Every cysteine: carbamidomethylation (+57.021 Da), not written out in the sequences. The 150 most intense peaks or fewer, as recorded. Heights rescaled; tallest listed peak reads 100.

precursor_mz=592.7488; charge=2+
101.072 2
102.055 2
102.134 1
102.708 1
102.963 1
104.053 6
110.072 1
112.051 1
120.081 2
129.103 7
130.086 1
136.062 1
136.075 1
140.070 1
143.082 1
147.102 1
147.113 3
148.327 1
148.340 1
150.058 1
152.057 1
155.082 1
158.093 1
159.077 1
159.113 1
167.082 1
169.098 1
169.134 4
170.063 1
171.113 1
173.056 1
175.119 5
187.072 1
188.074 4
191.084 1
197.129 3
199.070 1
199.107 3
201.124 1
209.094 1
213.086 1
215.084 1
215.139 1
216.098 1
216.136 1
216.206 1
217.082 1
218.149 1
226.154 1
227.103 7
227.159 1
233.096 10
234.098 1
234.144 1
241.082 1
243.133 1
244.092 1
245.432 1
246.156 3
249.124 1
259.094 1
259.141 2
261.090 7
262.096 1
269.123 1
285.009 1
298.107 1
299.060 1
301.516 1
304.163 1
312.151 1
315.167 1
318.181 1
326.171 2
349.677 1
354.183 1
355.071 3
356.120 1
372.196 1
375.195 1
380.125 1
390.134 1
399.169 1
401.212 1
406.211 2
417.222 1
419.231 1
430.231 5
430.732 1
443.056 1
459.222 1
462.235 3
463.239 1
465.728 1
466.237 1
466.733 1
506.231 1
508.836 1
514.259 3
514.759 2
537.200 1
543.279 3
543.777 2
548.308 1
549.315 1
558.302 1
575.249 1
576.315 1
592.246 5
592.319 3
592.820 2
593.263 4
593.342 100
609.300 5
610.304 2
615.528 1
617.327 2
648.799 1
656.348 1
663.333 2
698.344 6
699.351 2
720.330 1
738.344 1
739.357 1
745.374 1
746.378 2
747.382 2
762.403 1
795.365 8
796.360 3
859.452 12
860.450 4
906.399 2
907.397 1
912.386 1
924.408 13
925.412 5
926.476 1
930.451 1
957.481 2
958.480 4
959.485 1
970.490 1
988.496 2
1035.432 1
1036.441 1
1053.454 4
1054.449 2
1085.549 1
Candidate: MEEGEFSEAR
Confidence in the match: almost certain
Mods: none
Theoretical neutral mass: 1183.4816 Da
Mass error: +1.3 ppm
Share of listed intensity explained: 25%
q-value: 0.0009
Observed mass: 1183.483 Da
Stretches of unproven order: none
Identified fragments: 102.055 E immonium, 104.053 M immonium, 120.081 F immonium, 158.093 y1-NH3, 175.119 y1, 233.096 a2, 234.098 a2 13C, 246.156 y2, 261.090 b2, 262.096 b2 13C, 375.195 y3, 390.134 b3, 462.235 y4, 463.239 y4 13C, 609.300 y5, 610.304 y5 13C, 720.330 y6-H2O, 738.344 y6, 795.365 y7, 906.399 y8-H2O, 907.397 y8-H2O 13C, 924.408 y8, 925.412 y8 13C, 1035.432 y9-H2O, 1036.441 y9-H2O 13C, 1053.454 y9, 1054.449 y9 13C

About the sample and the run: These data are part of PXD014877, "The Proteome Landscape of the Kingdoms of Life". Recorded for this sample: organism: Gallus gallus; fraction: high-pH fraction 7. Digestion enzyme: trypsin. Fragmentation: HCD; instrument: Q Exactive.